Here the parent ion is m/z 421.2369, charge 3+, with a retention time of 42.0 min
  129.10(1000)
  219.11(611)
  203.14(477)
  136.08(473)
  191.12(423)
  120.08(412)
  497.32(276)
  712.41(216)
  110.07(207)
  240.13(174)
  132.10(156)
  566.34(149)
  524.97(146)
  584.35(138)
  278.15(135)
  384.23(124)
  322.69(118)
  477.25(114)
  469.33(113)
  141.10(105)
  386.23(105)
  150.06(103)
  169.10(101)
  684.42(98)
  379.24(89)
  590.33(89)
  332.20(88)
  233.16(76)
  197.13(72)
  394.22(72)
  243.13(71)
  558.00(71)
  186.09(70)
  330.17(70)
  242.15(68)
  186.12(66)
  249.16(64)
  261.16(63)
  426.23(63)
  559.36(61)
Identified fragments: 150.06 = y1; 278.15 = y2; 477.25 = y4; 590.33 = y5; 169.10 = b2; 426.23 = b4; 141.10 = a2; 120.08 = F immonium
Possible identities:
  PAEKVFLAQKM (high)
Modifications: none | Calculated monoisotopic mass: 1260.6900 Da | Error: -0.9 ppm | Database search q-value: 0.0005 | Precursor neutral mass: 1260.689 Da

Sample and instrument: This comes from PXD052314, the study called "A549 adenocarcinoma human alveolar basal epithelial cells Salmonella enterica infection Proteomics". The study covers Escherichia coli and Homo sapiens. Sample details: strain: A549; material: cells. Protease: none. Acquisition: HCD on Orbitrap Exploris 480.